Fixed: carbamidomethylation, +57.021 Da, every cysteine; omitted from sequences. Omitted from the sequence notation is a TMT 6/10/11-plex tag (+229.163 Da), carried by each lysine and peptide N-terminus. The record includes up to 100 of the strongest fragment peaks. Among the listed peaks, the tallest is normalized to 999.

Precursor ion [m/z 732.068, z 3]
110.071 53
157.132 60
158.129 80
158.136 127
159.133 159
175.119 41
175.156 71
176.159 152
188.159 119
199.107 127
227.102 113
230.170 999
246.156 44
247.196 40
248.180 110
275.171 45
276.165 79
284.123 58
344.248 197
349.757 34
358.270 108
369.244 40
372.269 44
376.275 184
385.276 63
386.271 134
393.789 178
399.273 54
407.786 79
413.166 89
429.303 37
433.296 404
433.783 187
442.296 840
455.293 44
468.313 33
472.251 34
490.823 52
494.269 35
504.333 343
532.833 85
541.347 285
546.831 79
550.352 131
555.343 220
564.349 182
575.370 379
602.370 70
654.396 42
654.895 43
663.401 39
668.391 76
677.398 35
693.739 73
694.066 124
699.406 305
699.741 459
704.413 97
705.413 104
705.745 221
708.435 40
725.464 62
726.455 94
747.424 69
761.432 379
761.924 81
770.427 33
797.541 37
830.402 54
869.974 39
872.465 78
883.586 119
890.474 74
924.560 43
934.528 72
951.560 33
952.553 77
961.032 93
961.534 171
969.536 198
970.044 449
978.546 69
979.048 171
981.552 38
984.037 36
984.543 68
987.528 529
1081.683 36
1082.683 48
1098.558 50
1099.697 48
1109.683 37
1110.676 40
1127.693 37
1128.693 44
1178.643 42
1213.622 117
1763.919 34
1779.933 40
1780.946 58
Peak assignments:
230.170,cleaved tag
284.123,int. PEG
372.269,b2++
376.275,y1+
386.271,b1+
399.273,b3-NH3++
407.786,b3++
413.166,int. EPEG
433.296,y2+
442.296,b4-H3PO4++
490.823,b5-H3PO4++
494.269,y8++
504.333,y3+
555.343,b6-H3PO4++
575.370,y4+
668.391,b8-H3PO4++
699.406,precursor-H3PO4+++
699.741,precursor-H3PO4+++ 13C
704.413,y5+
761.432,y6+
797.541,b3-NH3+
872.465,y7-H2O+
883.586,b4-H3PO4+
890.474,y7+
987.528,y8+
1098.558,y9-H2O+
1109.683,b6-H3PO4+
1213.622,y10+
Suggested sequence: RKAS[Phospho]PEPEGEAAGK
How sure: 0.99
Modifications: phosphorylation on S4
Monoisotopic mass: 2193.1763 Da
Explained intensity: 50%
Bond coverage: 12 of 13
Neutral mass: 2193.182 Da
Stretches of unproven order: P5-E6

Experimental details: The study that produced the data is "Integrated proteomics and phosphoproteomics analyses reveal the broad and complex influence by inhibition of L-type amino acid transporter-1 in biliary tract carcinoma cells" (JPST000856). In terms of species, the sample is from Homo sapiens. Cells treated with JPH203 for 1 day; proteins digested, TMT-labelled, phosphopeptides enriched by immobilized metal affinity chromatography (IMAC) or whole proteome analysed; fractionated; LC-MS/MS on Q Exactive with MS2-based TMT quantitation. Experimental condition: strain: KKU-213; material: biliary tract cancer cells; extract: IMAC phosphopeptide enrichment. Proteolysis: trypsin. Spectrometer: Q Exactive.